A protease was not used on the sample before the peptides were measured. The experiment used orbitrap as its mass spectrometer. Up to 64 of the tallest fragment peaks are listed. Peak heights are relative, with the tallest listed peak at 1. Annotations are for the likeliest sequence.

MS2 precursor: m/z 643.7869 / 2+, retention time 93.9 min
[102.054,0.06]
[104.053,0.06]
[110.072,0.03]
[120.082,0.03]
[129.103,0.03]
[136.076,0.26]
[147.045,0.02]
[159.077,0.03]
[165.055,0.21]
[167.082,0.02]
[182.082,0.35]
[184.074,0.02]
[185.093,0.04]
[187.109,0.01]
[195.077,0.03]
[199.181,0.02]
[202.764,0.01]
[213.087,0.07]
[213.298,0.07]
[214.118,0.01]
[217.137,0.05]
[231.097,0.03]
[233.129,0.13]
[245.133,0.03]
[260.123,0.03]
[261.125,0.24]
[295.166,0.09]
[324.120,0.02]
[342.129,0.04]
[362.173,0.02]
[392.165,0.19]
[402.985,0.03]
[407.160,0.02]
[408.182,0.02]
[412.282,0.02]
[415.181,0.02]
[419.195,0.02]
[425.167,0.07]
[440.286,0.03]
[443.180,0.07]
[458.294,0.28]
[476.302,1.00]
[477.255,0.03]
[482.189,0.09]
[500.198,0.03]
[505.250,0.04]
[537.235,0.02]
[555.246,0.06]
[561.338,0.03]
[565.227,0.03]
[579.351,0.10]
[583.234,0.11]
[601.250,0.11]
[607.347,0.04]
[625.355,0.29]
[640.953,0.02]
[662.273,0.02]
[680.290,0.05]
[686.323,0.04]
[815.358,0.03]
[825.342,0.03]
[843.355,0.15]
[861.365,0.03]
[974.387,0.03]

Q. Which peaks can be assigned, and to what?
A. 102.054: immonium E, 104.053: immonium M, 136.076: immonium Y, 182.082: y1, 185.093: a2, 195.077: b2-H2O, 213.087: b2, 260.123: TGT internal, 295.166: y2, 324.120: b3-H2O, 342.129: b3, 362.173: TPY internal, 392.165: PYM internal, 415.181: a4, 419.195: GTPY internal, 425.167: b4-H2O, 443.180: b4, 482.189: b5-H2O, 500.198: b5, 505.250: PYML internal, 583.234: b6-H2O, 601.250: b6, 680.290: b7-H2O, 686.323: y5, 843.355: b8-H2O, 861.365: b8, 974.387: b9-H2O

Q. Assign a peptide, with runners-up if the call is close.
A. [Gln->pyro-Glu]-QTETGTPYMLY, almost certain

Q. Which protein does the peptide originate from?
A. Ribonucleoside-diphosphate reductase large subunit (RRM1, P23921), residues 397 to 407.

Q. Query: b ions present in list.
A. b2, b3, b4, b5, b6 and b8.